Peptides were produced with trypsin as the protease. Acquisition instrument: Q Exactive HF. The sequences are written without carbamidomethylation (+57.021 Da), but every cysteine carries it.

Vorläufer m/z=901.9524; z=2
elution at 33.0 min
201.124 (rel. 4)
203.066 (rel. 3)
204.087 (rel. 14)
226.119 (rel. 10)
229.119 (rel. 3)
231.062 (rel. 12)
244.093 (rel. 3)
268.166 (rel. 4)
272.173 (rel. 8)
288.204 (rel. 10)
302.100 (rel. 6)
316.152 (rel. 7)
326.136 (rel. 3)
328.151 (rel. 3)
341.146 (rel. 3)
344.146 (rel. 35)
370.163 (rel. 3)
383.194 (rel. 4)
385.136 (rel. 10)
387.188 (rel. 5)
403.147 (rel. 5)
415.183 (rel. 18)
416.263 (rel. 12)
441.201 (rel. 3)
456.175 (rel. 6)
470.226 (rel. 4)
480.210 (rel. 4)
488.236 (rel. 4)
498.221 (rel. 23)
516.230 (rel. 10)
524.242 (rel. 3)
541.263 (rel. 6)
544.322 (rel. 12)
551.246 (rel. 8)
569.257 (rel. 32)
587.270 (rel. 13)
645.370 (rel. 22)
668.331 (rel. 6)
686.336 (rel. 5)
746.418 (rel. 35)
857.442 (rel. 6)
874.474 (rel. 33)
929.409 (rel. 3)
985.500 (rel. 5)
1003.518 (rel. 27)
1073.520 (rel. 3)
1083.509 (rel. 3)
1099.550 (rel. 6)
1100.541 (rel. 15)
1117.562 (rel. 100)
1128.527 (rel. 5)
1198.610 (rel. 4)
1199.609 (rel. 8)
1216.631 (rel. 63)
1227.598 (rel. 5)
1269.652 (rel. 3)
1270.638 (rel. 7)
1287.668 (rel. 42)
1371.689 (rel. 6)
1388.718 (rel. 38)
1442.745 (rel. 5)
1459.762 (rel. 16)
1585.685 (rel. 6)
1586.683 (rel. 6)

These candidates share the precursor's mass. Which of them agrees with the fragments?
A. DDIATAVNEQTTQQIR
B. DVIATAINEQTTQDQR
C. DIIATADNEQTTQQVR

Candidate A. Matched b and y ions per candidate: 18 for A, 0 for B and 1 for C.

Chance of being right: 0.99
Labelled peaks:
y2	288.204
y3	416.263
y4	544.322
y5	645.370
y6	746.418
y7	874.474
y8	1003.518
y9	1117.562
y10	1216.631
y11	1287.668
y12	1388.718
y13	1459.762
b2	231.062
b3	344.146
b4	415.183
b5	516.230
b6	587.270
b7	686.336
y7-NH3	857.442
y8-H2O	985.500
y9-H2O	1099.550
y9-NH3	1100.541
y10-H2O	1198.610
y10-NH3	1199.609
y11-H2O	1269.652
y11-NH3	1270.638
y12-NH3	1371.689
b3-H2O	326.136
b5-H2O	498.221
b6-H2O	569.257
b7-H2O	668.331
a2	203.066
a3	316.152
a4	387.188
a5	488.236
DI-CO internal	201.124
DI internal	229.119
NE internal	244.093